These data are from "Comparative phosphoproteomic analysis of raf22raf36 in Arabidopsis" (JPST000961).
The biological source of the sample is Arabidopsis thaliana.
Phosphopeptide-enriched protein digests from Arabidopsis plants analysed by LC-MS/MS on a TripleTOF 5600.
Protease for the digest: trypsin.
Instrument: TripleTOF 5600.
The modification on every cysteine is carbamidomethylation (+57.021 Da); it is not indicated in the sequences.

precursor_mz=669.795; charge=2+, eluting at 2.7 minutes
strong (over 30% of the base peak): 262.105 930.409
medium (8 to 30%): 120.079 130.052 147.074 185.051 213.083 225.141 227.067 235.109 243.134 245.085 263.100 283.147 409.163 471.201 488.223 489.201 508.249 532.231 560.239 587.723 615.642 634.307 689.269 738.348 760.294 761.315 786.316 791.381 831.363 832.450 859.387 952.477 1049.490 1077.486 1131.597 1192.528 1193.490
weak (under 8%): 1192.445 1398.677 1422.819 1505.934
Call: APDFEAEAVFDQ
Probability correct: 0.99
Modifications: none
Molecular formula: C60H83N13O22
Calculated monoisotopic mass: 1337.5776 Da
Explained intensity: 67%
Neutral mass: 1337.575 Da
Peptide ends: one end was not made by the enzyme
Stretches of unproven order: A1-E5, A6-E7
Peak labels: y1 147.074 | y2 262.105 | y3 409.163 | y4 508.249 | b5 560.239 | b7 760.294 | b8 831.363 | b9 930.409 | b10 1077.486 | b11 1192.528 | y1-NH3 130.052 | y2-NH3 245.085 | a10 1049.490 | int. PD 213.083 | int. DF-CO 235.109 | int. DF 263.100 | int. PDFE 489.201 | int. PDFEAE 689.269 | imm(F) 120.079